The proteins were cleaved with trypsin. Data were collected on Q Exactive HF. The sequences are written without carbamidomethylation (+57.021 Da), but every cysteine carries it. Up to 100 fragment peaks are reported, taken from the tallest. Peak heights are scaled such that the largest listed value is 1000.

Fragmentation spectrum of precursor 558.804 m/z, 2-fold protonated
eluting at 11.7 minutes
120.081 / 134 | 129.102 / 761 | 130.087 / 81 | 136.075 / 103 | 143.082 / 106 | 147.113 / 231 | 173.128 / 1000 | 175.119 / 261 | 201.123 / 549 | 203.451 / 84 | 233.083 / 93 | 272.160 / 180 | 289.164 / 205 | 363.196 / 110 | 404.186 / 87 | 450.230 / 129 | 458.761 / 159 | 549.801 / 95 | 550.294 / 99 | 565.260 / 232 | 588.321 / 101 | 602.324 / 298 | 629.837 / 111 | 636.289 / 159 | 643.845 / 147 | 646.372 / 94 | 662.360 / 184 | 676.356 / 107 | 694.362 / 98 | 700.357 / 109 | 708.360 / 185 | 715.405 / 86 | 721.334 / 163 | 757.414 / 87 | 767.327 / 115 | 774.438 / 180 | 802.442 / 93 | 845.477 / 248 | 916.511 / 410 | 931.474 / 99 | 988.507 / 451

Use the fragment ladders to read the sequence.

Neutral precursor mass: 1115.593 Da, from m/z 558.804 at charge 2+.

Start at 19.018 (water plus a proton) and follow the y series from the C-terminus:
y1 175.119: +156.101 = R
y ion 289.164: +114.045 = possibly N, or G + G
y ion 404.186: +115.022 = D
y ion 602.324: +198.138 = possibly V + V
y ion 715.405: +113.081 = L/I
y ion 802.442: +87.037 = S
y ion 931.474: +129.032 = E
y ion 988.507: +57.033 = G
Subtract the last y ion from the whole peptide (MH+): 128.09 = K

Sequence with mass gaps: KGESL(198.138 Da)D(114.045 Da)R. L = Leu or Ile.

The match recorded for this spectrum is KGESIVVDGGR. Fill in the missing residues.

The gap of 198.138 is VV, calculated 198.137.
The gap of 114.045 is GG, calculated 114.043.
The whole peptide comes to 1115.593 Da, against 1115.593 measured.

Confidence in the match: 0.99
Peak assignments:
175.12,y1
289.16,y3
404.19,y4
549.80,parent-H2O++
550.29,parent-NH3++
602.32,y6
715.41,y7
802.44,y8
931.47,y9
988.51,y10
Likely interfering peptide: SLAAQEEKIK, charge 2, m/z 558.82; its peaks: y1 147.11, b2 201.12, b3 272.16, y5 646.37, y6 774.44, y7 845.48, y8 916.51